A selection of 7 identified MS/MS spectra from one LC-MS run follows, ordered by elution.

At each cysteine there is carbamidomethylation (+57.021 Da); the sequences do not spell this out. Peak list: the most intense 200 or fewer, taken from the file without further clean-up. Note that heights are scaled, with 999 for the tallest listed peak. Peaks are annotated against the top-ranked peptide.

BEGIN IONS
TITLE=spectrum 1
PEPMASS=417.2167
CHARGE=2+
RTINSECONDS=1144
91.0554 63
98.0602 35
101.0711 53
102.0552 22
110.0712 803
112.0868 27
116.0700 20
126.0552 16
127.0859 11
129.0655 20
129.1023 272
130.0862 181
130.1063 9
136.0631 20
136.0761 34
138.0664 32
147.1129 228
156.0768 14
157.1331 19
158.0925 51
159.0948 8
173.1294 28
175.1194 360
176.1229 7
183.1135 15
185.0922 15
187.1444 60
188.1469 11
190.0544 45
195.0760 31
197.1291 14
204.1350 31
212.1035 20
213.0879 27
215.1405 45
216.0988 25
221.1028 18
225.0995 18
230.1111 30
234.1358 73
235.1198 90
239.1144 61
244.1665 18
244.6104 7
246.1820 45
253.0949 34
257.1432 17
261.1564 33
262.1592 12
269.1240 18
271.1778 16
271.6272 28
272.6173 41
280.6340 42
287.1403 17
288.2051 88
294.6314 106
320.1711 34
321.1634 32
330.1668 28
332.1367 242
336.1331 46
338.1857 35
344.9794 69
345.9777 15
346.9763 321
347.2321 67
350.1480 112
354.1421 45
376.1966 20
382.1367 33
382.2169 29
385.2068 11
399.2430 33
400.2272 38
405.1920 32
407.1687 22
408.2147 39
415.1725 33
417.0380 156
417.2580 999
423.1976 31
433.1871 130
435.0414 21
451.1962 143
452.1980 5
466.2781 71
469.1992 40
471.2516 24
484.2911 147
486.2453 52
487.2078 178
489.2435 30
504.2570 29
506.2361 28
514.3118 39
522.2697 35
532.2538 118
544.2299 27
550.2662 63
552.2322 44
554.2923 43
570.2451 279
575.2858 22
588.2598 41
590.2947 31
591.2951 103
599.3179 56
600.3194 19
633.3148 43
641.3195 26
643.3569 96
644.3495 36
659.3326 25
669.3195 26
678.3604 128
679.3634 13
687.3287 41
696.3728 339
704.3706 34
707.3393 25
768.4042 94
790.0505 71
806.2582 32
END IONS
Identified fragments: 147.1129 = y1 +K; 246.1820 = y2 +V; 347.2321 = y3 +T; 484.2911 = y4 +H; 599.3179 = y5 +D; 696.3728 = y6 +P; 235.1198 = b2 +HP; 350.1480 = b3 +D; 487.2078 = b4 +H; 588.2598 = b5 +T; 294.6314 = b5^2; 687.3287 = b6 +V; 129.1023 = y1-H2O; 130.0862 = y1-NH3; 466.2781 = y4-H2O; 234.1358 = y4-NH3^2; 678.3604 = y6-H2O; 332.1367 = b3-H2O; 469.1992 = b4-H2O; 570.2451 = b5-H2O; 669.3195 = b6-H2O; 659.3326 = a6; 408.2147 = prec-H2O^2; 185.0922 = int. PD-CO; 213.0879 = int. PD; 221.1028 = int. HT-H2O; 225.0995 = int. DH-CO; 239.1144 = int. HT; 253.0949 = int. DH; 320.1711 = int. HTV-H2O; 336.1331 = int. DHT-H2O; 338.1857 = int. HTV; 354.1421 = int. DHT; 451.1962 = int. PDHT; 550.2662 = int. PDHTV; 110.0712 = immonium H; 130.1063 = y1-H2O 13C; 452.1980 = int. PDHT 13C; 600.3194 = y5 13C; 679.3634 = y6-H2O 13C
Top hit: HPDHTVK
Match confidence: firm, 99%
Alternatives: none
Elemental formula: C36H56N12O11 | Measured neutral mass: 832.419 Da | Stretches of unproven order: none

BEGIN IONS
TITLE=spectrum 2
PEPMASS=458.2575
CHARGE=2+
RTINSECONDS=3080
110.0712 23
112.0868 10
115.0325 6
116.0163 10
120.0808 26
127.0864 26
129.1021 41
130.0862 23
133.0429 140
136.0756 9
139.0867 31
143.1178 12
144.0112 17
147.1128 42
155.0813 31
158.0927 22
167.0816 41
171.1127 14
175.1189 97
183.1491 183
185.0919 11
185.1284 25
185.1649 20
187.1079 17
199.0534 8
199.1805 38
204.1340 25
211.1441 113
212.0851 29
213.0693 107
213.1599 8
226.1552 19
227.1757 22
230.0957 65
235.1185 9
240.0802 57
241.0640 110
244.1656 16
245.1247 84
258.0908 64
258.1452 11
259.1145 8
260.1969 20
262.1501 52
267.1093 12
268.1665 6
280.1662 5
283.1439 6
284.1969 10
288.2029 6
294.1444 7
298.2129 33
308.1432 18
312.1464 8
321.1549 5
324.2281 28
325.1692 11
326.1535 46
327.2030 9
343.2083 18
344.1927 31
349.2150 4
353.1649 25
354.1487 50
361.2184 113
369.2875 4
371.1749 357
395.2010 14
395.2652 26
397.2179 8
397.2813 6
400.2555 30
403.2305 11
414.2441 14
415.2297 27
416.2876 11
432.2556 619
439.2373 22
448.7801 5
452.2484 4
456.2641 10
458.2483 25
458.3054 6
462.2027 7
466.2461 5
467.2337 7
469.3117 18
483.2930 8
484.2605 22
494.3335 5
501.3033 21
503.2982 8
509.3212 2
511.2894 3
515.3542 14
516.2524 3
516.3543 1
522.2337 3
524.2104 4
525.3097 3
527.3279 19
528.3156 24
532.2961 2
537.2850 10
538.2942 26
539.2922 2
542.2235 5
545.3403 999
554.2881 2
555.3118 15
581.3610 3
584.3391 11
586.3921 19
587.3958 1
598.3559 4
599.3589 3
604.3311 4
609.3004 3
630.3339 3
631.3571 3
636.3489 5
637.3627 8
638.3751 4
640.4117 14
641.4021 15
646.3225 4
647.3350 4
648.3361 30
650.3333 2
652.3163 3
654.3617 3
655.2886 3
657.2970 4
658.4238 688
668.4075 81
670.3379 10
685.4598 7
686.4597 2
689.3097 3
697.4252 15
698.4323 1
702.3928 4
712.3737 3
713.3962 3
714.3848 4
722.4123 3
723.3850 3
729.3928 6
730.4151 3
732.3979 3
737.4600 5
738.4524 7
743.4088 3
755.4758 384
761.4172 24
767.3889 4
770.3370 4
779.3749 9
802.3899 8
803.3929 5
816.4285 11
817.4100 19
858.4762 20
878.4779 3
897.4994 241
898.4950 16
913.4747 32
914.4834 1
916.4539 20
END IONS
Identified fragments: 175.1189 = y1 +R; 262.1501 = y2 +S; 361.2184 = y3 +V; 432.2556 = y4 +A; 545.3403 = y5 +I; 658.4238 = y6 +I; 755.4758 = y7 +P; 258.0908 = b2 +CP; 371.1749 = b3 +I; 484.2605 = b4 +I; 654.3617 = b6 +AV; 158.0927 = y1-NH3; 245.1247 = y2-NH3; 343.2083 = y3-H2O; 344.1927 = y3-NH3; 414.2441 = y4-H2O; 415.2297 = y4-NH3; 527.3279 = y5-H2O; 528.3156 = y5-NH3; 640.4117 = y6-H2O; 641.4021 = y6-NH3; 737.4600 = y7-H2O; 738.4524 = y7-NH3; 240.0802 = b2-H2O; 353.1649 = b3-H2O; 466.2461 = b4-H2O; 537.2850 = b5-H2O; 636.3489 = b6-H2O; 723.3850 = b7-H2O; 133.0429 = a1; 230.0957 = a2; 456.2641 = a4; 143.1178 = int. AV-CO; 171.1127 = int. AV; 183.1491 = int. PI-CO; 185.1284 = int. IA; 187.1079 = int. VS; 199.1805 = int. II-CO; 211.1441 = int. PI; 227.1757 = int. II; 258.1452 = int. AVS; 284.1969 = int. IAV; 298.2129 = int. IIA; 324.2281 = int. PII; 395.2652 = int. PIIA; 397.2813 = int. IIAV; 494.3335 = int. PIIAV; 581.3610 = int. PIIAVS; 112.0868 = immonium R-NH3
Top hit: CPIIAVSR
Match confidence: firm, 99%
Alternatives: none
Elemental formula: C39H70N12O11S | Measured neutral mass: 914.500 Da | Stretches of unproven order: none
Likely interfering peptide: GPLM[Oxidation]TPVGK (2+), giving 147.1128 = y1; 155.0813 = b2; 204.1340 = y2; 268.1665 = b3; 400.2555 = y4; 501.3033 = y5; 648.3361 = y6; 712.3737 = b7; 761.4172 = y7; 858.4762 = y8

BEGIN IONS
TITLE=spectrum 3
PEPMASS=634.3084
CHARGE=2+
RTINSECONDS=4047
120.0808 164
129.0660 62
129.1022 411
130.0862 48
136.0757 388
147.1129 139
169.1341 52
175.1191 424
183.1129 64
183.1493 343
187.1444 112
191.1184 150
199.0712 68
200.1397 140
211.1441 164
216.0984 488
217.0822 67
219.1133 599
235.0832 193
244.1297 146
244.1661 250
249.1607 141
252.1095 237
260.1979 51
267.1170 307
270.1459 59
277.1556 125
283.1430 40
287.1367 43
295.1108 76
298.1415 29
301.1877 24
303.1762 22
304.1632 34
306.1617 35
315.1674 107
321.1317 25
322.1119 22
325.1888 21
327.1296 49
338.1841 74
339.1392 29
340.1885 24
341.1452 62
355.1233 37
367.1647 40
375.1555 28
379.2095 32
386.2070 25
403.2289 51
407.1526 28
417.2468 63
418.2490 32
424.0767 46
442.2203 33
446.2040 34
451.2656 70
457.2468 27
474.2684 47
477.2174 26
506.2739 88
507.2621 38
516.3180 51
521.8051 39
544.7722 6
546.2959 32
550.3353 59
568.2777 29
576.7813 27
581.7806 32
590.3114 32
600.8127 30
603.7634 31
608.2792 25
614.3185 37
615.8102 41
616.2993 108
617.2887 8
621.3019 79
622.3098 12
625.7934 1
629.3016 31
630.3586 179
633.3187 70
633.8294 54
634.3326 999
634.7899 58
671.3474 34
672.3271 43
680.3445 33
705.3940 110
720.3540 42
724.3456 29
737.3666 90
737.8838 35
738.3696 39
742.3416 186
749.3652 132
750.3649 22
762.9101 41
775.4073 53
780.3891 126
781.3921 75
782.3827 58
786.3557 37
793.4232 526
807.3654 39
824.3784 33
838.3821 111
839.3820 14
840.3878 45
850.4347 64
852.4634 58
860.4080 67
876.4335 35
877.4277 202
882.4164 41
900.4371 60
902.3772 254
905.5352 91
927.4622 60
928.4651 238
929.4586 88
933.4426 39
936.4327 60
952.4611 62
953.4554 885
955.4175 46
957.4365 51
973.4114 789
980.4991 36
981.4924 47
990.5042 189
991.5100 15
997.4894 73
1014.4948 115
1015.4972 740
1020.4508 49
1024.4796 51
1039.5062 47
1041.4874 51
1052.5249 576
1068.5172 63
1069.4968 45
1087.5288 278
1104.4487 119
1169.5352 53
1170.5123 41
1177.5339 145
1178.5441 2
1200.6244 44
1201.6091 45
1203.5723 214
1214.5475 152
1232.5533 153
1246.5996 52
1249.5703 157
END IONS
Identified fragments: 175.1191 = y1 +R; 403.2289 = y3 +LD; 516.3180 = y4 +L; 630.3586 = y5 +N; 793.4232 = y6 +Y; 953.4554 = y7 +C; 1052.5249 = y8 +V; 216.0984 = b2 +TN; 315.1674 = b3 +V; 386.2070 = y3-NH3; 775.4073 = y6-H2O; 936.4327 = y7-NH3; 199.0712 = b2-NH3; 298.1415 = b3-NH3; 625.7934 = prec-NH3^2; 136.0757 = immonium Y
Top hit: TNVCYNLLDR
Match confidence: firm, 99%
Alternatives: none
Elemental formula: C53H86N16O18S | Measured neutral mass: 1266.602 Da | Stretches of unproven order: T1-N2, L8-D9

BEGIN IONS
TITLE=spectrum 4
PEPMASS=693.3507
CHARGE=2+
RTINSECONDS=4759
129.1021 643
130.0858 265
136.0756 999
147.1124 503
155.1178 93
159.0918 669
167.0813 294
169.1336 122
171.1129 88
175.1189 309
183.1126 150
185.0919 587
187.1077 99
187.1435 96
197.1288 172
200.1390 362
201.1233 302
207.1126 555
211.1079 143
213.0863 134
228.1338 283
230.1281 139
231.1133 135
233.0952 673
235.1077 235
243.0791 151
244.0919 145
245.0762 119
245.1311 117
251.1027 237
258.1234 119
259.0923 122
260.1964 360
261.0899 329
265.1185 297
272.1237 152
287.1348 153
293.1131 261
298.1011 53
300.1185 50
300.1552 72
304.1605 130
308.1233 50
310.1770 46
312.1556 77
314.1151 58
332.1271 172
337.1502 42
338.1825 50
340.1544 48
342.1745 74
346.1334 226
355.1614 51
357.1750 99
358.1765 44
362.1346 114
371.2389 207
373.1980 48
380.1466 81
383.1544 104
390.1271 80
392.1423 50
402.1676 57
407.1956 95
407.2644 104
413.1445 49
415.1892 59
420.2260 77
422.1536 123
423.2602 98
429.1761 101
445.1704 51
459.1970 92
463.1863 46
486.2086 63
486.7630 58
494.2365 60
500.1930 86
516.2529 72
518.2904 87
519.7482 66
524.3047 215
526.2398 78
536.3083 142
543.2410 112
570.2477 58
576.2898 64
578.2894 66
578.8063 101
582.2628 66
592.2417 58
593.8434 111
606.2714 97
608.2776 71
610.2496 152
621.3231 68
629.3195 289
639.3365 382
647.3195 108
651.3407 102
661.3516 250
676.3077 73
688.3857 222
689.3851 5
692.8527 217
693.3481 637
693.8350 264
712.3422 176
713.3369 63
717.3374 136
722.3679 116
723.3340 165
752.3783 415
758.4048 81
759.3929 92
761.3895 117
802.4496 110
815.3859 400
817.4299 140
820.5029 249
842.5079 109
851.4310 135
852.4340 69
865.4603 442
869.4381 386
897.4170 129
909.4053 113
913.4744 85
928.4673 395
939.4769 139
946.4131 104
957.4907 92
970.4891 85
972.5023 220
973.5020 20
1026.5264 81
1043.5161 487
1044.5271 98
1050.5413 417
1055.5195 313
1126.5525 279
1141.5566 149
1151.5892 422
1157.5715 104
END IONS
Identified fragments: 147.1124 = y1 +K; 260.1964 = y2 +L; 407.2644 = y3 +F; 536.3083 = y4 +E; 651.3407 = y5 +D; 752.3783 = y6 +T; 865.4603 = y7 +L; 1050.5413 = y9 +GQ; 1151.5892 = y10 +T; 576.2898 = y10^2; 235.1077 = b2 +AY; 129.1021 = y1-H2O; 130.0858 = y1-NH3; 518.2904 = y4-H2O; 207.1126 = a2; 693.3481 = prec^2; 287.1348 = int. TGQ; 392.1423 = int. DEF; 136.0756 = immonium Y
Top hit: AYTGQLTDEFLK
Match confidence: firm, 99%
Alternatives: none
Elemental formula: C63H96N14O21 | Measured neutral mass: 1384.687 Da | Stretches of unproven order: A1-Y2, G4-Q5

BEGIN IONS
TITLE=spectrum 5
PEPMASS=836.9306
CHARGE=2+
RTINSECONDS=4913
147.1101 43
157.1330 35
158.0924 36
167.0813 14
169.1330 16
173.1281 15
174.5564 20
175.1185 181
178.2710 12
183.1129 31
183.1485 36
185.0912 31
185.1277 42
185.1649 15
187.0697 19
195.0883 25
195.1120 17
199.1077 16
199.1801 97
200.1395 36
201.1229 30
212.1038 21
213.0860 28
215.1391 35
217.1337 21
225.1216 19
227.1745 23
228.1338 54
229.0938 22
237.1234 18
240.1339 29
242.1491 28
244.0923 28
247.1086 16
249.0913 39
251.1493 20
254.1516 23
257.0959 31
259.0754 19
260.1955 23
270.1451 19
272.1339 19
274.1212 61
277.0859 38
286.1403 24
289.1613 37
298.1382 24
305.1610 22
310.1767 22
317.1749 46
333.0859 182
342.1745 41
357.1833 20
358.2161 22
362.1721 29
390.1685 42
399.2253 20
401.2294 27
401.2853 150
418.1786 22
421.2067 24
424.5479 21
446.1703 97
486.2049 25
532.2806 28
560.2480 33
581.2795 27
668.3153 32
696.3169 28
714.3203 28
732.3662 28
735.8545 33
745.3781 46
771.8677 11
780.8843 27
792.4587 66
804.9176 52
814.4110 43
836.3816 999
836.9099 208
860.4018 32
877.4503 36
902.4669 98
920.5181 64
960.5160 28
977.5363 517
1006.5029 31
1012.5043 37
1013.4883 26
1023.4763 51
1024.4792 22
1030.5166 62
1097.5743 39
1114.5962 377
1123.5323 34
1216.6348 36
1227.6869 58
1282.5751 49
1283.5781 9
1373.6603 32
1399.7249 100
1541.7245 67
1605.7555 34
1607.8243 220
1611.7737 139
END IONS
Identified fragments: 175.1185 = y1 +R; 401.2853 = y3 +LL; 792.4587 = y6 +YLD; 920.5181 = y7 +Q; 977.5363 = y8 +G; 1114.5962 = y9 +H; 1227.6869 = y10 +I; 1399.7249 = y12 +GD; 274.1212 = b2 +IC; 446.1703 = b4 +GD; 696.3169 = b6 +IH; 158.0924 = y1-NH3; 960.5160 = y8-NH3; 1097.5743 = y9-NH3; 771.8677 = y13-NH3^2; 668.3153 = a6; 286.1403 = int. GDI; 333.0859 = int. CGD; 486.2049 = int. HGQY
Top hit: ICGDIHGQYLDLLR
Match confidence: firm, 99%
Alternatives: none
Elemental formula: C73H117N21O22S | Measured neutral mass: 1671.847 Da | Stretches of unproven order: I1-C2, G3-D4, Y9-D11
Likely interfering peptide: LIGDSSLAFTTNCVQGIEANKDR (3+), giving 227.1745 = b2; 399.2253 = b4; 532.2806 = y4; 732.3662 = y6; 902.4669 = y8; 1605.7555 = y14

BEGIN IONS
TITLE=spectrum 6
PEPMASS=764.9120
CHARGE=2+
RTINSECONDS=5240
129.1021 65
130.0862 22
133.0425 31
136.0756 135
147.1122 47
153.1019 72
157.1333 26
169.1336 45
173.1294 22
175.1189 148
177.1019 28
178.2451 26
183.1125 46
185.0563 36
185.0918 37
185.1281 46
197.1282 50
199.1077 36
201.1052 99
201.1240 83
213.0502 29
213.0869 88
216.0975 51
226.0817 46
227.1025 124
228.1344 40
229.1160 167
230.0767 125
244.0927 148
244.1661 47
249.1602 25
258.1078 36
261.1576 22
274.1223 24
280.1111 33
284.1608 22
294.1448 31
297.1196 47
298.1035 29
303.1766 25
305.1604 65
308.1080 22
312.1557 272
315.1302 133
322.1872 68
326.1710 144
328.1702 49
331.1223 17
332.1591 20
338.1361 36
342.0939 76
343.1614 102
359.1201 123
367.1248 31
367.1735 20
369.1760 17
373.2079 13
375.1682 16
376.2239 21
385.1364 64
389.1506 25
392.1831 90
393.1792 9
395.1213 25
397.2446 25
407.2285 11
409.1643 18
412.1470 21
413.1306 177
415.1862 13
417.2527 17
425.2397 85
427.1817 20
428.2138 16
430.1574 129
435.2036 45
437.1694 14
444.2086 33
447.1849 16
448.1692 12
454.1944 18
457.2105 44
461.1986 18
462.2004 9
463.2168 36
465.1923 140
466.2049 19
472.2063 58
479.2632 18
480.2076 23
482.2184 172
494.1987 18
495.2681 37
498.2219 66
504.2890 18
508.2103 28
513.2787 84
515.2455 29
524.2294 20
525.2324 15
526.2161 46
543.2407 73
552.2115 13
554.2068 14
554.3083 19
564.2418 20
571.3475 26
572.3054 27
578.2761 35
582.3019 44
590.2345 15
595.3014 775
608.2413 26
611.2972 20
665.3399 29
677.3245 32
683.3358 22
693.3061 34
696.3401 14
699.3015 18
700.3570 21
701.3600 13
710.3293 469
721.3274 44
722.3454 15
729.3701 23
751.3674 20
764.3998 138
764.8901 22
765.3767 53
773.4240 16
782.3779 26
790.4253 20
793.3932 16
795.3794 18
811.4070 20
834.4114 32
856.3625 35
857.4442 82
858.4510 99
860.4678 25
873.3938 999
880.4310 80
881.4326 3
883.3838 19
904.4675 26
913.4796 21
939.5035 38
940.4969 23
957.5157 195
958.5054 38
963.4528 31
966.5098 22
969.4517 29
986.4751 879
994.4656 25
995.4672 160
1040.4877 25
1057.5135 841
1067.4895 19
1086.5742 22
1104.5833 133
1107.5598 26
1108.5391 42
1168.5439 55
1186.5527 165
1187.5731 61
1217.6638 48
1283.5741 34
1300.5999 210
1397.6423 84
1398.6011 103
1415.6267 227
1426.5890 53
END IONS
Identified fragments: 147.1122 = y1 +K; 513.2787 = y4 +HTQ; 773.4240 = y6 +FI; 860.4678 = y7 +S; 957.5157 = y8 +P; 479.2632 = y8^2; 1104.5833 = y9 +F; 1217.6638 = y10 +L; 213.0869 = b2 +DP; 312.1557 = b3 +V; 425.2397 = b4 +L; 572.3054 = b5 +F; 129.1021 = y1-H2O; 130.0862 = y1-NH3; 495.2681 = y4-H2O; 939.5035 = y8-H2O; 1086.5742 = y9-H2O; 294.1448 = b3-H2O; 407.2285 = b4-H2O; 185.0918 = a2; 284.1608 = a3; 397.2446 = a4
Top hit: DPVLFPSFIHTQK
Match confidence: good, 90%
Alternatives: none
Elemental formula: C73H109N17O19 | Measured neutral mass: 1527.809 Da | Stretches of unproven order: D1-P2, F8-I9, H10-Q12

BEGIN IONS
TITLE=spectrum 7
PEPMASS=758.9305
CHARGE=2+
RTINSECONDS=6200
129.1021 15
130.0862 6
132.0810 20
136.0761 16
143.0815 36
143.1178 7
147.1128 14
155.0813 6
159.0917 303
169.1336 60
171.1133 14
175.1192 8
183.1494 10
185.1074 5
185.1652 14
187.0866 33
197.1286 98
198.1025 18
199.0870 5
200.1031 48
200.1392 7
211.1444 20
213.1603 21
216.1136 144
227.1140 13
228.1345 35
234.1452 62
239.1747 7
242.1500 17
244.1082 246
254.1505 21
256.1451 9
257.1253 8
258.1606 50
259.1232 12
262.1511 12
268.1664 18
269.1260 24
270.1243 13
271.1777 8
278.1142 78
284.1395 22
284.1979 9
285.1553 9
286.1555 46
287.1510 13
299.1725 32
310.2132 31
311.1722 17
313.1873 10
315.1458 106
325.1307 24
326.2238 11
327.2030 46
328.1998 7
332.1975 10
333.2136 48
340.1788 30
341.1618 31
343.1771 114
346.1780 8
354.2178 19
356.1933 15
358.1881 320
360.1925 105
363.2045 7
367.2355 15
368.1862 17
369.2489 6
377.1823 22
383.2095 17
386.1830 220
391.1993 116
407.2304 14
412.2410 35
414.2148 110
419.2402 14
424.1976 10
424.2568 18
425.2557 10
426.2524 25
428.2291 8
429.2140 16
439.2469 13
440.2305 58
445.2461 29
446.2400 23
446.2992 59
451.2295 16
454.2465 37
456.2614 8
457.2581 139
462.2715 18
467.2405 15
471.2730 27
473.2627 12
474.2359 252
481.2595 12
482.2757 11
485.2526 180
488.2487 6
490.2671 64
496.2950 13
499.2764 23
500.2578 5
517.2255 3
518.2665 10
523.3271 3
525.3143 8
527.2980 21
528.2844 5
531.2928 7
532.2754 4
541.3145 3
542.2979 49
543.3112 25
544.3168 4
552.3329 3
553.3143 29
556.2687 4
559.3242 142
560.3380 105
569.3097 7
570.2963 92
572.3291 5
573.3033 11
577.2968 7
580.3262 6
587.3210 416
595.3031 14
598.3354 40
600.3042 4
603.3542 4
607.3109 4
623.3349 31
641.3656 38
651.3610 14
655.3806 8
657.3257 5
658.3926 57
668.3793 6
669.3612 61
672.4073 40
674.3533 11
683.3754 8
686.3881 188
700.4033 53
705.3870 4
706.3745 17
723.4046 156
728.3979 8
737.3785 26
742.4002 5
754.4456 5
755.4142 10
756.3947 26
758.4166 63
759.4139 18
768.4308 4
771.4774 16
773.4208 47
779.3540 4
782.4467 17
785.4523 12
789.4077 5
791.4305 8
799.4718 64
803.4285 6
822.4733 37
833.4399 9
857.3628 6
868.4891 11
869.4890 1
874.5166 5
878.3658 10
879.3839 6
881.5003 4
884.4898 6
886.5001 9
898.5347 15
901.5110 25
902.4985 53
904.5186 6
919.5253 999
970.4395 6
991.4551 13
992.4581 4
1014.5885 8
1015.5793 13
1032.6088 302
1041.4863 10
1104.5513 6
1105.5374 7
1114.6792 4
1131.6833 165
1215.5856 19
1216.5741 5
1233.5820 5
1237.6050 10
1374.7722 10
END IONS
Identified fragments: 147.1128 = y1 +K; 234.1452 = y2 +S; 333.2136 = y3 +V; 446.2992 = y4 +L; 560.3380 = y5 +N; 723.4046 = y6 +Y; 822.4733 = y7 +V; 919.5253 = y8 +P; 1032.6088 = y9 +I; 1131.6833 = y10 +V; 1374.7722 = y12 +GW; 143.0815 = b2 +AA; 200.1031 = b3 +G; 386.1830 = b4 +W; 485.2526 = b5 +V; 598.3354 = b6 +I; 129.1021 = y1-H2O; 130.0862 = y1-NH3; 543.3112 = y5-NH3; 705.3870 = y6-H2O; 706.3745 = y6-NH3; 901.5110 = y8-H2O; 902.4985 = y8-NH3; 1015.5793 = y9-NH3; 467.2405 = b5-H2O; 580.3262 = b6-H2O; 358.1881 = a4; 457.2581 = a5; 310.2132 = int. VIP; 315.1458 = int. AGW; 327.2030 = int. NLV; 343.1771 = int. GWV; 360.1925 = int. PVY; 377.1823 = int. VYN; 391.1993 = int. YNL; 414.2148 = int. AGWV; 456.2614 = int. GWVI; 474.2359 = int. PVYN; 490.2671 = int. VYNL; 496.2950 = int. WVIP; 587.3210 = int. PVYNL; 686.3881 = int. PVYNLV; 136.0761 = immonium Y; 159.0917 = immonium W; 544.3168 = y5-NH3 13C
Top hit: AAGWVIPVYNLVSK
Match confidence: firm, 99%
Alternatives: none
Elemental formula: C73H113N17O18 | Measured neutral mass: 1515.846 Da | Stretches of unproven order: none

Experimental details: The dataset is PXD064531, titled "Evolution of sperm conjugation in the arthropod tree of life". The sample: organism: Cuerna striata; material: spermatostyles (pooled from several males); extract: SDS-PAGE gel slice, in-gel tryptic digest; fraction: gel slice 2. Peptides were produced with trypsin as the protease. Mass spectrometer: Orbitrap Fusion Lumos.